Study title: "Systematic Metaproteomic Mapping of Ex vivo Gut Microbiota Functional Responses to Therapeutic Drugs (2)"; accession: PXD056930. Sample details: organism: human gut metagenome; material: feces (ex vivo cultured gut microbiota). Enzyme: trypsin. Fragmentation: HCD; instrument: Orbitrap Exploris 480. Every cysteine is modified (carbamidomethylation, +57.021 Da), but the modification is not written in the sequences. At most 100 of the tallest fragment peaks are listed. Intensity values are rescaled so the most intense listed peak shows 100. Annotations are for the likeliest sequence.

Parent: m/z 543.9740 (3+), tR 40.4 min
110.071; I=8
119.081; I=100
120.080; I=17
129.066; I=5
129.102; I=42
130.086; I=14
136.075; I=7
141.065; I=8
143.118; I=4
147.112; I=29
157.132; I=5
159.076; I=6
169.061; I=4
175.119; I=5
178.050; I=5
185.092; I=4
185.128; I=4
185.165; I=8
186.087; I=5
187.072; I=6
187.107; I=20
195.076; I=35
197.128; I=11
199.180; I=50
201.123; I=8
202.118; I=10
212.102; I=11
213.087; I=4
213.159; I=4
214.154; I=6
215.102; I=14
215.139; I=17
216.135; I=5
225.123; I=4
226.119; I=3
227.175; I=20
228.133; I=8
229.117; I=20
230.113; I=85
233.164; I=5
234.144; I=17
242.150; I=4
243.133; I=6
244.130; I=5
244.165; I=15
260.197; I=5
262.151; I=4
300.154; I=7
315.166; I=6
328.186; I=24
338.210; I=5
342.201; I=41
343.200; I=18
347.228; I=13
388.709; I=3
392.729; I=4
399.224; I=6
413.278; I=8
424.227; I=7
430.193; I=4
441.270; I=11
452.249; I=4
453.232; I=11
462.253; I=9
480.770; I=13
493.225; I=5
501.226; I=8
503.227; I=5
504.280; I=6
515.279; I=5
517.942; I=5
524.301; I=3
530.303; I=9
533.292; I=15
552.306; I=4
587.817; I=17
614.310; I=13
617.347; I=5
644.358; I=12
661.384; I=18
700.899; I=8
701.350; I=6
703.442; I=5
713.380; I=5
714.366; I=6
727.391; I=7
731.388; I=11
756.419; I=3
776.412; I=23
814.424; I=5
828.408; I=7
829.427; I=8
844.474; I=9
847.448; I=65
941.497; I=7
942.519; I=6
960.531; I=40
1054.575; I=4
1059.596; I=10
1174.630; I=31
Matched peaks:
y1-18 129.102
y1-17 130.086
y1 147.112
int(IA-28) 157.132
int(AD-28) 159.076
int(IA) 185.128
int(VI-28) 185.165
int(AD) 187.072
int(DV-28) 187.107
int(LI-28) 199.180
int(LS) 201.123
a2 202.118
b2-18 212.102
b2-17 213.087
int(VI) 213.159
int(QL-28) 214.154
int(DV) 215.102
y2-18 216.135
int(LI) 227.175
int(ID) 229.117
b2 230.113
y2 234.144
int(QL) 242.150
int(DK) 244.130
int(IAD) 300.154
int(ADK) 315.166
int(IDV) 328.186
int(LID) 342.201
b3 343.200
y3 347.228
y7^2 388.709
int(DVIA) 399.224
y8^2 424.227
int(DKAD) 430.193
int(LIDV) 441.270
y4 462.253
y9^2 480.770
y5-18 515.279
y10^2 530.303
y5 533.292
y11^2 587.817
y12^2 644.358
y6 661.384
y13^2 700.899
y14-17^2 756.419
y7 776.412
y8 847.448
y9-18 942.519
y9 960.531
y10 1059.596
y11 1174.630
Call: TQLIDVIADKADLSK
Confidence: 99%
Theoretical neutral mass: 1628.8985 Da
Matched intensity: 65%
Bonds covered: 13 of 14
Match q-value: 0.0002
Precursor neutral mass: 1628.900 Da
Residues the ladder does not order: T1-Q2